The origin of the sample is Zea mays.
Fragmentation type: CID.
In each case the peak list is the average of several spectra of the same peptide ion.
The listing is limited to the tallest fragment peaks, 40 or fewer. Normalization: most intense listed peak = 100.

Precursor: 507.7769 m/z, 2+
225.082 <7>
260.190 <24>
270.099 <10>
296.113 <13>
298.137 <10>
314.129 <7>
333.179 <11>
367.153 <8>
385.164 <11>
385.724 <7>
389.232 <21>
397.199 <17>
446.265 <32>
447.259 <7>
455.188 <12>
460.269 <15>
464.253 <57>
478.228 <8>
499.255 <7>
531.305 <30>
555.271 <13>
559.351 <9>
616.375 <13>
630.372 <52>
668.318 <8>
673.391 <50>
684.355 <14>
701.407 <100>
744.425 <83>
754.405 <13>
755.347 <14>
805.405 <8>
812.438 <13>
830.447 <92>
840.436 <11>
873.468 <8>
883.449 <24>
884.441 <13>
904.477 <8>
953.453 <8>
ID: SPEAVAAELK
Match probability: 0.99
Other possibilities: none
Intensity explained: 57% | Bonds covered: 8 of 9
Explained peaks: 260.19 y2 | 298.14 int(PEA) | 314.13 b3 | 367.15 b4-H2O | 385.16 b4 | 389.23 y3 | 397.20 int(PEAV) | 460.27 y4 | 464.25 y9++ | 499.26 p-NH3++ | 531.31 y5 | 555.27 b6 | 630.37 y6 | 701.41 y7 | 755.35 b8 | 812.44 y8-H2O | 830.45 y8